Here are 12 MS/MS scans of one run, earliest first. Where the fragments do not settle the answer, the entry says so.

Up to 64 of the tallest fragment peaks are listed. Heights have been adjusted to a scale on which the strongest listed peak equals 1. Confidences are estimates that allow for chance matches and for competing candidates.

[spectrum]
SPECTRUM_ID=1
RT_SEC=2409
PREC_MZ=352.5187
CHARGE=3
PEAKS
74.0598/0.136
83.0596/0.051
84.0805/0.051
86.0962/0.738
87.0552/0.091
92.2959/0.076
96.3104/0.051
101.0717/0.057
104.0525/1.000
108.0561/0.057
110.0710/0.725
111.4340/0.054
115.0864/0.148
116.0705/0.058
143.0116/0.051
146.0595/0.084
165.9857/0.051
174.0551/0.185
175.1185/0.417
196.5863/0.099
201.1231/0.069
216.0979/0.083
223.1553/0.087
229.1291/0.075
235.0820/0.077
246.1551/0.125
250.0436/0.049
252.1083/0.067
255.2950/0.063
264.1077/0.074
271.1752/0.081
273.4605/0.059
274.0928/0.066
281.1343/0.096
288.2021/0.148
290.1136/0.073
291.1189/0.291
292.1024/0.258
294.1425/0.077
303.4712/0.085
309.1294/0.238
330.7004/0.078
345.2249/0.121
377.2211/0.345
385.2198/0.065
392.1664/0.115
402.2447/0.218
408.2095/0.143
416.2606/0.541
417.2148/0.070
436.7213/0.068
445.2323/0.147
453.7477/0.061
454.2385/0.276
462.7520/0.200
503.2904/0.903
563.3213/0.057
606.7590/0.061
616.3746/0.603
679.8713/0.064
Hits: {"MGNHLTNLR": "99%"}
Monoisotopic mass: 1054.5342 Da
Precursor neutral mass: 1054.534 Da
Interpreted peaks:
74.0598  imm(T)
86.0962  imm(L/I)
87.0552  imm(N)
104.0525  imm(M)
110.0710  imm(H)
175.1185  y(1)+
216.0979  int(TN)
252.1083  int(NH)
271.1752  y(2)-NH3+
288.2021  y(2)+
309.1294  int(GNH)
377.2211  y(6)++
385.2198  y(3)-NH3+
402.2447  y(3)+
453.7477  y(8)-H2O++
454.2385  y(8)-NH3++
462.7520  y(8)++
503.2904  y(4)+
616.3746  y(5)+

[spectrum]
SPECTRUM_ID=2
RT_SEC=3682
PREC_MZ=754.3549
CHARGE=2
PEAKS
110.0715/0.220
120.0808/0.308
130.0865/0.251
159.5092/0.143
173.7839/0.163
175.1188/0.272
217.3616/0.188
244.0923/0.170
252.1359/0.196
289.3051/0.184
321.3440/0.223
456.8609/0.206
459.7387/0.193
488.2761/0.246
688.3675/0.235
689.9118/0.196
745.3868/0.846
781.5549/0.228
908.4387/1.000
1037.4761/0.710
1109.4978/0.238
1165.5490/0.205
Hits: {"IGGDGAEYGAEALER": "99%"}
Monoisotopic mass: 1506.6951 Da
Protein: Globin domain-containing protein (Q9CWS5)
Precursor neutral mass: 1506.695 Da
Interpreted peaks:
175.1188  y(1)+
244.0923  int(DGA)
488.2761  y(4)+
688.3675  y(6)+
745.3868  y(7)+
908.4387  y(8)+
1037.4761  y(9)+
1165.5490  y(11)+

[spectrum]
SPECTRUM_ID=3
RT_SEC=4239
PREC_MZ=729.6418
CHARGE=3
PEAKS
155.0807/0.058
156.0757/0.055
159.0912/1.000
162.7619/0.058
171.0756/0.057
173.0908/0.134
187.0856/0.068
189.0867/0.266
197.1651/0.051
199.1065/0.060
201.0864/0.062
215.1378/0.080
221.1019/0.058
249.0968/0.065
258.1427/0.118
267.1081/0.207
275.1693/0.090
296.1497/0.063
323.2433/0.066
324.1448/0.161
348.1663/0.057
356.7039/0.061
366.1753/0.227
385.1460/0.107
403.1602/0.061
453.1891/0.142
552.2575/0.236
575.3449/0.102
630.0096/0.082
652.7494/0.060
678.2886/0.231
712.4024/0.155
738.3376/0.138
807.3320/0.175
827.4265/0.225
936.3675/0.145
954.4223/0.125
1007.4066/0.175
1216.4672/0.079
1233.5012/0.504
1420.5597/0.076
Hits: {"DTWVEHWPEAEEC[Carbamidomethyl]QDQK": "90%"}
Monoisotopic mass: 2185.9011 Da
Protein: Complement C3 (C3, P01027)
Precursor neutral mass: 2185.904 Da
Interpreted peaks:
159.0912  imm(W)
173.0908  int(EA-CO)
189.0867  a(2)+
201.0864  int(EA)
249.0968  int(EH-H2O)
258.1427  y(2)-NH3+
267.1081  int(EH)
275.1693  y(2)+
296.1497  int(HW-CO)
324.1448  int(HW)
348.1663  int(VEH-H2O)
366.1753  int(VEH)
385.1460  b(3)-H2O+
403.1602  b(3)+
453.1891  int(EHW)
552.2575  int(WVEH)
678.2886  y(5)+
807.3320  y(6)+
936.3675  y(7)+
954.4223  b(7)+
1007.4066  y(8)+
1216.4672  y(10)-NH3+
1233.5012  y(10)+

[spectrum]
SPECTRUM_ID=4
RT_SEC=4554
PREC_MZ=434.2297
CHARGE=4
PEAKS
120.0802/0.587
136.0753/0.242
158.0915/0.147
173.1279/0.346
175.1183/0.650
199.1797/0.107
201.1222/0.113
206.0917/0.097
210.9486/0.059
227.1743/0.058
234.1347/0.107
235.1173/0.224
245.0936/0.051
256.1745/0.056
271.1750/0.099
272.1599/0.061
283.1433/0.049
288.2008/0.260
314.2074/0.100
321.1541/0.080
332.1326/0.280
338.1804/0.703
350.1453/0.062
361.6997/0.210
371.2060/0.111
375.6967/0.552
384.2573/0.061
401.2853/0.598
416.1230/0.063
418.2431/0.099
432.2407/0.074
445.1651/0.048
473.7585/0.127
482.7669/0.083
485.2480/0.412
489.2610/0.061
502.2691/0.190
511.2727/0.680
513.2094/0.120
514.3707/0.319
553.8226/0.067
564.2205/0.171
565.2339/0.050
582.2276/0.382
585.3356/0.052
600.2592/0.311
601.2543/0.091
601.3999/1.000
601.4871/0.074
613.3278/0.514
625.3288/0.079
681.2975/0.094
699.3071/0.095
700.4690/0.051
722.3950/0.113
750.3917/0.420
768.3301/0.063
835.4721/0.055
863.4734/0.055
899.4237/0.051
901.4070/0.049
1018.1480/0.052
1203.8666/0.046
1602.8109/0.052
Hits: {"VRDIEHLTGLDFYR": "99%"}
Monoisotopic mass: 1732.8897 Da
Protein: Autotaxin (Enpp2, Q9R1E6)
Precursor neutral mass: 1732.890 Da
Interpreted peaks:
120.0802  b(2)-NH3++
136.0753  imm(Y)
158.0915  y(1)-NH3+
175.1183  y(1)+
234.1347  b(4)-NH3++
256.1745  b(2)+
272.1599  int(LTG)
321.1541  y(2)-NH3+
338.1804  y(2)+
371.2060  b(3)+
375.6967  b(6)++
432.2407  b(7)++
473.7585  b(8)-H2O++
482.7669  b(8)++
485.2480  y(3)+
502.2691  b(9)-H2O++
511.2727  b(9)++
585.3356  a(5)+
613.3278  b(5)+
625.3288  b(11)++
722.3950  a(6)+
750.3917  b(6)+
835.4721  a(7)+
863.4734  b(7)+
Probable co-eluting peptide: HPDYSVSLLLR (3+), giving b(2)+ 235.1173, y(2)+ 288.2008, b(3)+ 350.1453, y(3)+ 401.2853, b(4)+ 513.2094, y(4)+ 514.3707, y(5)+ 601.3999, b(6)+ 699.3071, y(6)+ 700.4690, b(8)+ 899.4237

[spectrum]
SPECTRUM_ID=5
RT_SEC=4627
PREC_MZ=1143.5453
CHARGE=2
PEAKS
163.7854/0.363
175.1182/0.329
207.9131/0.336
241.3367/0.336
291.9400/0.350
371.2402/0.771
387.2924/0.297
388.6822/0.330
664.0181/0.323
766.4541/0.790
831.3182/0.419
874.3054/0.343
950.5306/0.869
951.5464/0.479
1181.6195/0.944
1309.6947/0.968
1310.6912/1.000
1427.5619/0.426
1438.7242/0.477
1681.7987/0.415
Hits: {"AAFEWNEEGAGSSPSPGLQPVR": "90%"}
Monoisotopic mass: 2285.0713 Da
Protein: Pigment epithelium-derived factor (Serpinf1, P97298)
Precursor neutral mass: 2285.076 Da
Interpreted peaks:
175.1182  y(1)+
371.2402  y(3)+
766.4541  y(7)+
831.3182  b(7)-NH3+
950.5306  y(9)+
1181.6195  y(12)+
1309.6947  y(14)+
1310.6912  y(14)+ M+1
1438.7242  y(15)+
1681.7987  y(17)+

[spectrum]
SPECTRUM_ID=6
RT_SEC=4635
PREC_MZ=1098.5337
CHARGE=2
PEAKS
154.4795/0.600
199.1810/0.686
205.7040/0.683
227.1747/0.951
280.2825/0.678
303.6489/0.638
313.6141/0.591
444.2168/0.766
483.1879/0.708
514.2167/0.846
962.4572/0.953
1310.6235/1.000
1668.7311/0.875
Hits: {"LISVDTEQSNFYLQNGPDR": "90%"}
Monoisotopic mass: 2195.0495 Da
Protein: Ceruloplasmin (Cp, Q61147)
Precursor neutral mass: 2195.053 Da
Interpreted peaks:
199.1810  a(2)+
227.1747  b(2)+
444.2168  y(4)+
962.4572  y(8)+
1310.6235  y(11)+
1668.7311  y(14)+

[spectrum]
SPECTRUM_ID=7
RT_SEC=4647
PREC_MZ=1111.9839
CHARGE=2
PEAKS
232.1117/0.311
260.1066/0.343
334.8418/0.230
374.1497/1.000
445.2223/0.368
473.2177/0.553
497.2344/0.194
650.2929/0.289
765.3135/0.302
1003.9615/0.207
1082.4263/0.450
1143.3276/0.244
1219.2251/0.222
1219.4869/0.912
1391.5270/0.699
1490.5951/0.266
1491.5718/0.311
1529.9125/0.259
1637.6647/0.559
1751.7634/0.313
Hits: {"C[Carbamidomethyl]VNVIFVGDHGMEDVTC[Carbamidomethyl]DR": "99%"}
Monoisotopic mass: 2221.9555 Da
Protein: Autotaxin (Enpp2, Q9R1E6)
Precursor neutral mass: 2221.953 Da
Interpreted peaks:
232.1117  a(2)+
260.1066  b(2)+
374.1497  b(3)+
445.2223  a(4)+
473.2177  b(4)+
650.2929  y(5)+
765.3135  y(6)+
1082.4263  y(9)+
1219.4869  y(10)+
1391.5270  y(12)+
1490.5951  y(13)+
1637.6647  y(14)+

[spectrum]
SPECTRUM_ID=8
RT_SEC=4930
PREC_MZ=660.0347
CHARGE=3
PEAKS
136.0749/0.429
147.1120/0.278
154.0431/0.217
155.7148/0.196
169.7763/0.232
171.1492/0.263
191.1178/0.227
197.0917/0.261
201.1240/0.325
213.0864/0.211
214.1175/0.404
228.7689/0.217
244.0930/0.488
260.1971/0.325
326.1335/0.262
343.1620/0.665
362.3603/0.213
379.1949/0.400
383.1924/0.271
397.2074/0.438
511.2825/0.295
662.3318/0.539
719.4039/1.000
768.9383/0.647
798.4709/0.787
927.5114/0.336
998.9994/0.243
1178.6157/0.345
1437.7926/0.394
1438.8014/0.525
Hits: {"VNEVVPDGIKEPLNDVLK": "90%"}
Monoisotopic mass: 1977.0783 Da
Protein: BPI fold containing family B, member 9B (Bpifb9b, A2AJD1)
Precursor neutral mass: 1977.082 Da
Interpreted peaks:
147.1120  y(1)+
197.0917  b(2)-NH3+
213.0864  int(PD)
214.1175  b(2)+
244.0930  int(NE)
260.1971  y(2)+
326.1335  b(3)-NH3+
343.1620  b(3)+
383.1924  int(PDGI)
719.4039  y(13)++
768.9383  y(14)++
798.4709  y(7)+
927.5114  y(8)+
1437.7926  y(13)+
1438.8014  y(13)+ M+1

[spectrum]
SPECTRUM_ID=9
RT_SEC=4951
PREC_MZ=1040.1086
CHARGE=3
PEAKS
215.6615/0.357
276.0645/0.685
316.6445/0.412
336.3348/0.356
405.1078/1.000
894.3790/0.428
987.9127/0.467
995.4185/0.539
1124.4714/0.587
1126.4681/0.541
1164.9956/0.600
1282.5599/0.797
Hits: {"C[Carbamidomethyl]DEWSIISEGKIEC[Carbamidomethyl]ESAETTEDC[Carbamidomethyl]IEK": "60%", "something else": "40%"}
Precursor neutral mass: 3117.304 Da
Interpreted peaks:
276.0645  b(2)+
405.1078  b(3)+
894.3790  y(7)+
995.4185  y(8)+
1124.4714  y(9)+
1282.5599  y(11)+

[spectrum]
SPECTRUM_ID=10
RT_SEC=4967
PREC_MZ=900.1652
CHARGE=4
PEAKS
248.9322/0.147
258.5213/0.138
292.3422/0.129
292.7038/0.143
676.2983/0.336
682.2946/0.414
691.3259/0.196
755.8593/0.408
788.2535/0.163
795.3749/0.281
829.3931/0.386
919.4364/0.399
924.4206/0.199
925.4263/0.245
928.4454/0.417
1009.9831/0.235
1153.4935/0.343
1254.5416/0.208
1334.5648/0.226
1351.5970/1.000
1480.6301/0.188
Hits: {"KLC[Carbamidomethyl]M[Oxidation]AALSHQPQEFPTYVEPTNDEIC[Carbamidomethyl]EAFR": "90%"}
Monoisotopic mass: 3596.6374 Da
Protein: Vitamin D-binding protein (Gc, P21614)
Precursor neutral mass: 3596.632 Da
Interpreted peaks:
676.2983  y(11)++
682.2946  y(5)+
691.3259  b(6)+
755.8593  b(13)++
795.3749  y(6)+
829.3931  b(14)++
919.4364  b(16)-H2O++
924.4206  y(7)+
928.4454  b(16)++
1009.9831  b(17)++
1153.4935  y(9)+
1254.5416  y(10)+
1334.5648  y(11)-NH3+
1351.5970  y(11)+
1480.6301  y(12)+

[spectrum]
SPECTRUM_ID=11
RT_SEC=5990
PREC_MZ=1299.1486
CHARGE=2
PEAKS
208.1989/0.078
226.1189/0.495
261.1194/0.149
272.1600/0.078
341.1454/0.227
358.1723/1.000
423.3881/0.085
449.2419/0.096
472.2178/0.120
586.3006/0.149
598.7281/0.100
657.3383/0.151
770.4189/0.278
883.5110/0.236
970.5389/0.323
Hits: {"HYTIAALLSPYSYSTTAVVSNPQN": "90%"}
Monoisotopic mass: 2596.2809 Da
Protein: Transthyretin (Ttr, P07309)
Precursor neutral mass: 2596.283 Da
Interpreted peaks:
226.1189  int(PQ)
261.1194  y(2)+
272.1600  int(TAV)
341.1454  y(3)-NH3+
358.1723  y(3)+
449.2419  int(YTIA)
472.2178  y(4)+
586.3006  b(5)+
657.3383  b(6)+
770.4189  b(7)+
883.5110  b(8)+
970.5389  b(9)+

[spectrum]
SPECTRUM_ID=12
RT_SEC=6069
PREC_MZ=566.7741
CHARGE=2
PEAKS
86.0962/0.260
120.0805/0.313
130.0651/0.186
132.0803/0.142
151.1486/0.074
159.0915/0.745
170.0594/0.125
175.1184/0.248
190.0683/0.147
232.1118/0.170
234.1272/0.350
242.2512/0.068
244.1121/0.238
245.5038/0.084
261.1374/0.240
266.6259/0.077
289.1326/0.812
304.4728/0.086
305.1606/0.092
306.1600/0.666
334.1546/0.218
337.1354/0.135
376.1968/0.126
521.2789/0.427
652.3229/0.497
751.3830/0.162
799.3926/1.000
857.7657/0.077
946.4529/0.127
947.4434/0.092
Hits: {"WFFMGAAFR": "99%"}
Monoisotopic mass: 1131.5324 Da
Protein: Alpha-1-acid glycoprotein 1 (Orm1, Q60590)
Precursor neutral mass: 1131.534 Da
Interpreted peaks:
120.0805  imm(F)
159.0915  imm(W)
175.1184  y(1)+
305.1606  y(2)-NH3+
306.1600  a(2)+
334.1546  b(2)+
376.1968  y(3)-NH3+
521.2789  y(5)+
652.3229  y(6)+
799.3926  y(7)+
946.4529  y(8)+

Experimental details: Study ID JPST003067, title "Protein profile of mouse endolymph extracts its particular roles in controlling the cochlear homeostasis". Organism of origin: Mus musculus. Inner ear fluid proteins separated by in-gel digestion, then LC-MS/MS on a Q Exactive. Sample details: strain: C57BL/6J. Peptides were produced with trypsin as the protease. Spectrometer: Q Exactive.